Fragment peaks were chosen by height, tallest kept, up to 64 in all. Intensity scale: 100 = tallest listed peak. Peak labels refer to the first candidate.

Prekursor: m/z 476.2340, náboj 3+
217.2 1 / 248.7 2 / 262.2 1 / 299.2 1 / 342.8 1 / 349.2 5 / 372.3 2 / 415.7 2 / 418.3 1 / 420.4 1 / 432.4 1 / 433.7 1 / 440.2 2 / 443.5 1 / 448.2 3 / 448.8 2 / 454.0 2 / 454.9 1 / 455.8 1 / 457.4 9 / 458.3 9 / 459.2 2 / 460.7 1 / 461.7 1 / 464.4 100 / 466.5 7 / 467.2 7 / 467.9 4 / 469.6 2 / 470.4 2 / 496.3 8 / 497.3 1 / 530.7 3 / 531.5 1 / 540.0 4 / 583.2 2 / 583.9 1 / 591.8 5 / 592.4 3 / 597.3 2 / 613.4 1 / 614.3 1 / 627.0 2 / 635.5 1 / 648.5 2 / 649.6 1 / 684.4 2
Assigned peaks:
m/z 349.2: y3+ +SSR
m/z 496.3: y4+ +F
m/z 592.4: y10++
m/z 466.5: b8++
m/z 540.0: b9++ +F
m/z 467.2: b4-H2O+
m/z 457.4: b8-H2O++ or a4+
m/z 470.4: prec-H2O+++
m/z 497.3: y4+ iso1
First choice: KDIQEESTFSSR
Probability correct: 0.99
Mods: none; Elemental formula: C59H95N17O24; Mass error: +4.6 ppm; Matched intensity: 22%; Bond coverage: 3 of 11

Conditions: These are CID spectra acquired on Orbitrap Fusion ETD. The fragment scans are low resolution (about ±0.5 m/z). Sample: chemically synthesised peptides.